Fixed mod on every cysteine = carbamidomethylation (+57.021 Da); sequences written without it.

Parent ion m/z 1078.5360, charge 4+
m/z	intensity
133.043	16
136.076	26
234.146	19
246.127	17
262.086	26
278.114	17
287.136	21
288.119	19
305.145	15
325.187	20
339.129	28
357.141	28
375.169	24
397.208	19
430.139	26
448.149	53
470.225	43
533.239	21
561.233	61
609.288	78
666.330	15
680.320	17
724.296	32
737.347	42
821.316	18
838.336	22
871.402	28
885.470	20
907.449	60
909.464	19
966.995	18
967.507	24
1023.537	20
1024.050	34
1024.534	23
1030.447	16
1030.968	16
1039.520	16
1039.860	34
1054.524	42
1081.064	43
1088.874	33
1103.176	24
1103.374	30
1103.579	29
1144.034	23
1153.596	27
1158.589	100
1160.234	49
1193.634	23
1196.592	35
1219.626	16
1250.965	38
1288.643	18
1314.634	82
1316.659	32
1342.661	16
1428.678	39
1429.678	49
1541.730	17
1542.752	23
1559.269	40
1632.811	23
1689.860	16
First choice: ADTCIYNPLFGSDLQYTNRVDKVVINPYFGLGAPDYSK
Assignment confidence: 90%
Runners-up: none close
Modified residues: only the fixed ones | Backbone bonds with an ion: 15 of 37 | Residues the ladder does not order: A1-T3, P8-F10, G11-I25, P27-Y28, G30-L31, P34-D35, S37-K38
Matched peaks:
234.146: y2 +SK
397.208: y3 +Y
609.288: y5 +PD
305.145: y5^2+
680.320: y6 +A
737.347: y7 +G
907.449: y9 +GL
1054.524: y10 +F
1314.634: y12 +PY
1428.678: y13 +N
1039.520: y28^3+
1158.589: y31^3+ +PLF
1250.965: y33^3+ +YN
1288.643: y34^3+ +I
288.119: b3 +ADT
448.149: b4 +C
561.233: b5 +I
724.296: b6 +Y
838.336: b7 +N
430.139: b4-H2O
821.316: b7-NH3
533.239: a5
262.086: internal-TC
278.114: internal-YN
325.187: internal-NPL
375.169: internal-TCI
133.043: immonium C(cam)
136.076: immonium Y
1039.860: y28^3+ M+1
1429.678: y13 M+1

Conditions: The specimen is from Homo sapiens. Proteolysis was carried out with trypsin. The spectra were recorded with HCD fragmentation.